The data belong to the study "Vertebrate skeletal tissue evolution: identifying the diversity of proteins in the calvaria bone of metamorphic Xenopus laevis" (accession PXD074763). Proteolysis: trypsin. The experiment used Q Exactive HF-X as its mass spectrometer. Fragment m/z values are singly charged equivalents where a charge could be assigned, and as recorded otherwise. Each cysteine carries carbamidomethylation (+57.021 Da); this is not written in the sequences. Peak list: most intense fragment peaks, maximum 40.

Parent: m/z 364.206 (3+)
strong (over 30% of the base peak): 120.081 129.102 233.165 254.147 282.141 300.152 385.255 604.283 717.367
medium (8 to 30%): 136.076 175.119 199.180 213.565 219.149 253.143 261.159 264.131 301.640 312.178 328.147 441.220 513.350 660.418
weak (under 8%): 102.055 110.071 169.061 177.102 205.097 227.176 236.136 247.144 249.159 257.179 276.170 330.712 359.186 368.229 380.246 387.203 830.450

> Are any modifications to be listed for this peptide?
The answer is no.

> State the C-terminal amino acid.
R, that is, arginine.

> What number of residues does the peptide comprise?
The peptide has 8 residues.

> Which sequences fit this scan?
LFLIYEHR
Match confidence: 99%

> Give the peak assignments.
imm(E) at 102.055, imm(H) at 110.071, imm(F) at 120.081, imm(Y) at 136.076, y1 at 175.119, internal LI-CO at 199.180, internal LI at 227.176, a2 at 233.165, b2 at 261.159, y2 at 312.178, y5++ at 359.186, y3 at 441.220, y4 at 604.283, y5 at 717.367, y6 at 830.450

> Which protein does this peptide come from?
LOC495373 protein (serpind1.S, Q4KLF2), residues 461 to 468 (not unique: other genes encoding it, 3).